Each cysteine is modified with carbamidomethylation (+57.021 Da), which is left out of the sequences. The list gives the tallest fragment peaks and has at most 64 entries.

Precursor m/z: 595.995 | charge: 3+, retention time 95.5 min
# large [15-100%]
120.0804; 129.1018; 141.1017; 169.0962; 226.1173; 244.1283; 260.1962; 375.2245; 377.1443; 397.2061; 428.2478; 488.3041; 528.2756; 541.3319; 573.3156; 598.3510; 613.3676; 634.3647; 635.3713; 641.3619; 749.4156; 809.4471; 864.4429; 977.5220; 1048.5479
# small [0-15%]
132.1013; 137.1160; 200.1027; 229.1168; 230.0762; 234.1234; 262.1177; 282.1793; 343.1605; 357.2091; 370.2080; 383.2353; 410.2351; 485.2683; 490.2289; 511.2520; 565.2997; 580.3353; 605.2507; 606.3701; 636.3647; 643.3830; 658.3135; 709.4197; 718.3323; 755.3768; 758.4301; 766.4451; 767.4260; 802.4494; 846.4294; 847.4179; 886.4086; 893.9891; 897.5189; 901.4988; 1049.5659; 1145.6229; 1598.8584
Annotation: 132.10 [y1+ +L], 260.20 [y2+ +K], 375.22 [y3+ +D], 488.30 [y4+ +L], 635.37 [y5+ +F], 749.42 [y6+ +N], 864.44 [y7+ +D], 977.52 [y8+ +L], 1048.55 [y9+ +A], 1145.62 [y10+ +P], 573.32 [y10++], 528.28 [b5+], 641.36 [b6+ +I], 809.45 [b8+ +PA], 357.21 [y3-H2O+], 846.43 [y7-H2O+], 847.42 [y7-NH3+], 511.25 [b5-NH3+], 755.38 [b14-NH3++], 613.37 [a6+], 141.10 [internal-PA-CO], 169.10 [internal-PA], 229.12 [internal-LD], 230.08 [internal-DN], 234.12 [internal-NF-CO], 244.13 [internal-DK], 262.12 [internal-NF], 282.18 [internal-IPA], 343.16 [internal-LDN], 377.14 [internal-DNF], 397.21 [internal-EGIP], 428.25 [internal-LKEG], 490.23 [internal-LDNF], 658.31 [internal-PALDNF], 120.08 [immonium F]
What it could be:
  [+43.0058]-GLKEGIPALDNFLDKL (very strong)
Intensity explained: 70%; Cleavages seen: 11 of 15; Protein match: Elongation factor 2 (EEF2, P13639)

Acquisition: Species sampled: Homo sapiens. Recorded for this sample: extract: whole proteome; method: triplex SILAC (light/medium/heavy), basic reversed-phase fractionation, Q Exactive; silac mix: light lenalidomide 1 uM, medium lenalidomide 10 uM, heavy DMSO; fraction: 19. The experiment used HCD for fragmentation.